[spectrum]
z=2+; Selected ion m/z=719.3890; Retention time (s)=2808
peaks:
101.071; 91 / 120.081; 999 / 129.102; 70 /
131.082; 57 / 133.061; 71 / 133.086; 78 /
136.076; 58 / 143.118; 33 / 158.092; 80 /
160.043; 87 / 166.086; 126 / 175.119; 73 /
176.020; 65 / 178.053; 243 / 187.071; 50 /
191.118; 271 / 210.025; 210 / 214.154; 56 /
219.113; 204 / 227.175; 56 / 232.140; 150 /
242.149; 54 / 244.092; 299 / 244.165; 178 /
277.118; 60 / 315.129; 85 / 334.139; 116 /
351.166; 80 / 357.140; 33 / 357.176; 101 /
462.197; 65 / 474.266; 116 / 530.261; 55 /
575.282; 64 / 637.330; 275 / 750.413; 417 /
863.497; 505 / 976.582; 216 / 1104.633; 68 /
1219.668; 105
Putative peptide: FADQLIIYLEGR
Posterior probability: 99%
Alternatives: none found
Elemental formula: C67H104N16O19; Monoisotopic mass: 1436.7664 Da; Error: -2.0 ppm; Neutral mass: 1436.763 Da
Labelled peaks: immonium Q (101.071) | immonium F (120.081) | immonium Y (136.076) | y1-NH3 (158.092) | y1 (175.119) | internal AD (187.071) | a2 (191.118) | internal QL-CO (214.154) | b2 (219.113) | internal LI (227.175) | y2 (232.140) | internal QL (242.149) | internal DQ (244.092) | internal ADQ (315.129) | b3 (334.139) | internal DQL (357.176) | b4 (462.197) | y4 (474.266) | b5 (575.282) | y5 (637.330) | y6 (750.413) | y7 (863.497) | y8 (976.582) | y9 (1104.633) | y10 (1219.668)

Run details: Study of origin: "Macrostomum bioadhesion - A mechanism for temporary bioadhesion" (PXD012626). The sample originates from Macrostomum lignano. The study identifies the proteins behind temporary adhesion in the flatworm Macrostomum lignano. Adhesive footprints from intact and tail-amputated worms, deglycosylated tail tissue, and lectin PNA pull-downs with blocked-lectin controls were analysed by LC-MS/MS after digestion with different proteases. Recorded for this sample: strain: DV1; material: adhesive footprints. Digestion was done with trypsin. The instrument in this experiment was Q Exactive; ions were fragmented by HCD.